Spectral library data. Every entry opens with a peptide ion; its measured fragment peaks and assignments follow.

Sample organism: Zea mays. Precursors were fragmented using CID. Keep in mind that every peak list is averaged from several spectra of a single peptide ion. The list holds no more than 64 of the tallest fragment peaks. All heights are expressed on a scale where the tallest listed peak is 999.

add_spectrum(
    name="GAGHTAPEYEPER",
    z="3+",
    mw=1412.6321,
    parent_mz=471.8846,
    masses=np.array([252.1170,265.1142,278.1183,295.1427,296.6430,304.1542,323.1409,349.1527,366.1711,383.1955,384.1802,396.1934,401.2058,406.1756,424.1840,438.2023,449.2193,450.2150,451.1963,460.2033,467.2287,477.2116,495.2221,512.2392,521.2388,530.2471,540.2286,561.2296,569.2365,574.2607,592.2735,593.2611,613.2646,657.2884,675.2985,677.2934,693.3099,703.3000,721.3153,786.3283,787.3305,804.3379,813.3396,822.3497,856.3807,866.3632,884.3776,901.3975,919.4058,1013.4235]),
    heights=np.array([36,47,30,42,40,56,49,23,21,45,132,31,999,70,84,24,51,29,59,61,96,230,604,129,53,436,13,35,17,24,52,53,30,32,97,30,693,94,592,22,52,134,20,146,46,67,216,23,31,24]),
    annotation=["","","","a4","b7^2+","y2","b4","","","y3-18","y3-17","a5","y3","b5-18","b5","","","","y7-18^2+","y7^2+","a6","b6-18","b6","y4-18","","y4","","","","b7-18","b7","","","","y5-18","","y5","b8-18","b8","","","y6-18","","y6","a9","b9-18","b9","y7-18","y7","b10"]
)
Reliability: high, 99%

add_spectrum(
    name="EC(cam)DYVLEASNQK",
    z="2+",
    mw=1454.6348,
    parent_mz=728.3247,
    masses=np.array([387.0902,405.1002,439.1195,476.2400,507.1966,522.1602,540.1663,547.2754,550.1516,559.3011,568.1617,621.2270,639.2337,649.2160,650.2102,651.2248,667.2309,676.3169,708.2761,709.8086,718.8113,719.3146,730.3029,762.3010,771.3926,772.3786,780.3138,789.3980,834.3918,888.4662,909.3519,933.4567,934.4626,1051.5319,1053.5410,1121.5443,1122.5260,1166.5511,1323.5813]),
    heights=np.array([203,142,43,148,49,197,70,385,305,59,246,146,79,240,121,92,167,651,76,96,108,137,128,113,80,101,94,999,277,555,101,108,125,152,57,79,66,201,26]),
    annotation=["b3-18","b3","internal-C(cam)DY","y4","","","a4","y5","b4-18","","b4","","a5","b5-18","b5-18 isotope","b5-18 2nd isotope","b5","y6","","","","precursor-18^2+","","b6-18","y7-18","y7-17","b6","y7","","y8","b7","","","y9","","","","y10",""]
)
Reliability: high, 99%

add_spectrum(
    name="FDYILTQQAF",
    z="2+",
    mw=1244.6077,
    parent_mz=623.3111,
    masses=np.array([207.1108,230.1076,235.1016,237.1198,249.1530,263.0976,325.1798,328.1544,341.1414,347.1639,358.1644,364.1481,365.1756,376.1783,390.2304,392.1758,398.1670,412.1769,426.1591,429.2025,430.1982,458.1974,459.1886,471.2480,473.3027,475.2226,476.2062,477.2279,489.2638,493.2348,494.2260,505.2534,509.1949,511.2477,525.2545,539.2421,542.2867,576.2740,577.2520,588.2970,594.2788,596.2621,606.3140,607.3008,625.3356,640.2930,652.3248,655.3680,690.3357,707.3646,725.3788,735.3605,747.3962,748.3969,750.3388,752.3950,753.3713,766.4064,862.4183,863.4219,881.4323,898.4528,1009.4837,1010.4807]),
    heights=np.array([97,95,129,88,68,284,69,72,72,194,217,68,198,124,97,148,91,78,999,236,69,75,95,186,67,241,148,84,77,195,118,121,72,485,75,688,257,73,145,107,214,78,95,97,105,131,428,100,80,170,155,318,71,71,83,71,360,79,67,168,159,78,138,182]),
    annotation=["","internal-TQ","a2","y2","","b2","","internal-QQA","","y3-18","internal-TQQ","","y3","","internal-YIL","internal-DYI","a3","","b3","internal-TQQA","internal-TQQA isotope","","","internal-LTQQ","","y4-18","y4-17","","","y4","","internal-DYIL","","a4","","b4","","y5-18","y5-17","","y5","","","","","","b5","","y6-17","y6","a6","b6-18","","","","","b6","","","b7-18","b7","","b8",""]
)
Reliability: high, 99%

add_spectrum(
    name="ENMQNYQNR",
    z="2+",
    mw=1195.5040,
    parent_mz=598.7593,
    masses=np.array([226.0777,244.0882,260.1019,281.1197,289.1558,329.1212,340.0892,357.1159,358.1019,375.1277,392.1529,400.1873,402.6858,411.6900,417.2130,420.1433,427.1957,459.6907,468.1483,468.6957,477.2083,485.1743,486.1601,503.1807,534.2295,537.1680,554.1934,555.1820,563.2488,565.1637,566.1557,572.7206,573.2190,580.2748,581.2313,581.7281,582.1894,583.1763,589.7465,590.2421,617.2212,660.2644,677.2904,694.3169,704.2983,705.2864,728.2178,746.2448,762.2787,763.2673,771.2966,780.2885,788.3227,804.3657,805.3478,822.3733,832.3573,833.3424,936.3880,953.4128,963.3984,1067.4569,1078.4244,1098.4786]),
    heights=np.array([47,127,34,34,104,37,73,112,37,84,29,54,33,35,267,25,40,25,45,50,83,53,38,40,26,26,41,28,54,30,27,33,43,460,46,47,52,43,23,90,26,46,169,999,27,70,22,25,59,49,33,28,76,33,298,689,33,86,77,358,32,28,127,24]),
    annotation=["b2-18","b2","internal-MQ","","y2","","","b3-18","b3-17","b3","","y3-17","","y6^2+","y3","","","","","y7-17^2+","y7^2+","b4-18","b4-17","b4","y8^2+","","","","y4-17","","","","","y4","","","","","precursor-18^2+","precursor-17^2+","b5","","y5-17","y5","","","","","b6-18","b6-17","","b6","","","y6-17","y6","","","y7-17","y7","","y8","",""]
)
Reliability: high, 99%